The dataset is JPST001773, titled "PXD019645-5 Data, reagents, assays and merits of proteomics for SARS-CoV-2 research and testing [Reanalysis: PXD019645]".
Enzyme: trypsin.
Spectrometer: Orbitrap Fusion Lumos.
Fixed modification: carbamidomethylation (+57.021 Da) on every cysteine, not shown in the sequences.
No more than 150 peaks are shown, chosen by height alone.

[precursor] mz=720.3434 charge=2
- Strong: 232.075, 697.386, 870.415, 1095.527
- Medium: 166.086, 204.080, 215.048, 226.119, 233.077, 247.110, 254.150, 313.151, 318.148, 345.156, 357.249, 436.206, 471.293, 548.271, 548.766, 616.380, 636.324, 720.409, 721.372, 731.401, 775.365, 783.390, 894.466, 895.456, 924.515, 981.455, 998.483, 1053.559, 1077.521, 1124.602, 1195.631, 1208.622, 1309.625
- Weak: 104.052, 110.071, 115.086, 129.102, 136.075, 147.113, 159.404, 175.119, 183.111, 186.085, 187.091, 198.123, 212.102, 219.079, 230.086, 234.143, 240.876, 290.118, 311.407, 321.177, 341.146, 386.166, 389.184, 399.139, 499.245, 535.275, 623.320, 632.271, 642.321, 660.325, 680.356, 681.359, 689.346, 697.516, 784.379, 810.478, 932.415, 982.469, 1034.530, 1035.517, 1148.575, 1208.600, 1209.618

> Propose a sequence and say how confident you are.
1. ACIPQSFTVDSSK (0.99)

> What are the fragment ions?
147.113 = y1, 234.143 = y2, 321.177 = y3, 436.206 = y4, 535.275 = y5, 636.324 = y6, 783.390 = y7, 870.415 = y8, 998.483 = y9, 1095.527 = y10, 548.271 = y10(2+), 1208.622 = y11, 232.075 = b2, 345.156 = b3, 129.102 = y1-H2O, 981.455 = y9-NH3, 1077.521 = y10-H2O, 204.080 = a2, 198.123 = internal-PQ-CO, 226.119 = internal-PQ, 313.151 = internal-PQS, 233.077 = b2+i, 1209.618 = y11+i

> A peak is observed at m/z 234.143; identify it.
The ion y2 gives the peak at m/z 234.143; it corresponds to the last 2 residues (SK), charge 1+.